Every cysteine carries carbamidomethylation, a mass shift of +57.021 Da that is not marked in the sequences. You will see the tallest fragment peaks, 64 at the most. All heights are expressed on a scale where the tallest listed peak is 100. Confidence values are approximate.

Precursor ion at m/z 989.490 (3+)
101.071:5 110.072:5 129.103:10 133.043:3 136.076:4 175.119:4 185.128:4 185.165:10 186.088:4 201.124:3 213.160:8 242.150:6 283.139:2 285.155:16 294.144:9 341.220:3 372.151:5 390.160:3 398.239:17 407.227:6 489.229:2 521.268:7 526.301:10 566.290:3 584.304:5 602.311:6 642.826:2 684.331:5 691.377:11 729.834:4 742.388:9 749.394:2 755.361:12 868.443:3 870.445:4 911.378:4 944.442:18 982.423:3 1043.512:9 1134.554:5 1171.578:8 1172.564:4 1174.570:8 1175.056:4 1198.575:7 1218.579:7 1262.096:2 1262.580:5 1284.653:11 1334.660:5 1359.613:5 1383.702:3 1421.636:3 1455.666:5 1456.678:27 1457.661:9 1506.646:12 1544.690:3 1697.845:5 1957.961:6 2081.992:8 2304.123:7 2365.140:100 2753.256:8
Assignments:
mz,ion
185.13,y1 +R(+10)
742.39,y6
944.44,y8 +SD
1043.51,y9 +V
1171.58,y10 +Q
1284.65,y11 +L
642.83,y11^2
1383.70,y12 +V
1697.85,y15 +QDA
1134.55,y21^2
2365.14,y22 +P
1218.58,y23^2 +A
1262.10,y24^2 +S
213.16,b2 +VL
602.31,b7
1174.57,y22-NH3^2
584.30,b7-H2O
185.17,a2
186.09,internal GQ
201.12,internal LS
242.15,internal LQ
283.14,internal PGQ
341.22,internal VLQ
372.15,internal QQD
101.07,Imm-Q
110.07,Imm-H
136.08,Imm-Y
Best hit: VLSGSSAPGQGEAQQDAVLQVSDGSHYIR(+10)
Match probability: 90%
Other possibilities: n/a
Modified residues: a heavy SILAC label on R29
Molecular formula: C118[13C]6H198N34[15N]4O46
Calculated monoisotopic mass: 2965.4405 Da
Explained intensity: 50%
Bond coverage: 13 of 28
Stretches of unproven order: V1-L2, S3-S5, G9-Q14, Q15-A17, S22-D23, G24-I28

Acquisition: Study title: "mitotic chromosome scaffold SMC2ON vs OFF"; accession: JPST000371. The material is from Gallus gallus. The study compares the protein composition of mitotic chromosome scaffolds from chicken cells with the condensin subunit SMC2 switched on or off. It uses SILAC labelling so that both conditions are mixed and quantified within the same runs. Experimental condition: material: mitotic chromosome scaffold; silac mix: SMC2 on versus SMC2 off. Digestion enzyme: trypsin. Instrument used: LTQ Orbitrap Velos.